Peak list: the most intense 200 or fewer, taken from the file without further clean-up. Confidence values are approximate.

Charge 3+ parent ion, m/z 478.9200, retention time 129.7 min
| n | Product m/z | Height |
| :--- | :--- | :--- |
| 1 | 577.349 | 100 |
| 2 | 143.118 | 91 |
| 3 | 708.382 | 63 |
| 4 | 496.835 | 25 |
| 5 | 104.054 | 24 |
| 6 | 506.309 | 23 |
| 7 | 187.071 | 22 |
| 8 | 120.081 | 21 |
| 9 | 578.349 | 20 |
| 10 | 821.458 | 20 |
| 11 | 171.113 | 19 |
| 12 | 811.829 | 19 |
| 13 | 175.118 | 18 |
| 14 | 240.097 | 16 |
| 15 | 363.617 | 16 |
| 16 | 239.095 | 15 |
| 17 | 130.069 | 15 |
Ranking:
1) AVDAEQLMAALFR (0.99)
Mods: none
Calculated mass: 1433.7337 Da
Precursor error: +3.1 ppm
Explained intensity: 80%
Bonds covered: 6 of 12
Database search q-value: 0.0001
Source protein: DNA topoisomerase 4 subunit A (parC, A1B539)
Organism: Paracoccus denitrificans
Order not fixed by the main ion series: A1-V2, D3-Q6, A10-F12
Annotation:
y5: 577.349
a2: 143.118
y6: 708.382
imm M: 104.054
y4: 506.309
int DA: 187.071
imm F: 120.081
y5 isotope: 578.349
y7: 821.458
b2: 171.113
y1: 175.118

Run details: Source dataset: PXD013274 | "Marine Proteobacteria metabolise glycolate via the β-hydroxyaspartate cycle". Organism: Paracoccus denitrificans PD1222. Experimental condition: strain: PD1222; material: cells; time: mid-exponential phase; extract: SDS lysate, tryptic peptides (SP3). Enzyme used for proteolysis: trypsin. Instrument = Q Exactive.